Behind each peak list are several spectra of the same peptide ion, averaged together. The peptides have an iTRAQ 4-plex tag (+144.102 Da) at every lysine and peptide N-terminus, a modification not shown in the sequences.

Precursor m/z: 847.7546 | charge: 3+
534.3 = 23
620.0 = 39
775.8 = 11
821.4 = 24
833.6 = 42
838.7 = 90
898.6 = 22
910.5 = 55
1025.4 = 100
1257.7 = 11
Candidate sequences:
- GLAGGLNGLNSSAM[Oxidation]IDGGDFDGAK: weak, 60%
- anything else: weak, 40%
Annotated peaks: [(534.3, "y4"), (620.0, "b13-H2O++"), (910.5, "y8"), (1025.4, "y9")]

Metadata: The sample was taken from Arabidopsis thaliana. The fragments were produced by CID. MS2 resolution: low (0.5 m/z tolerance).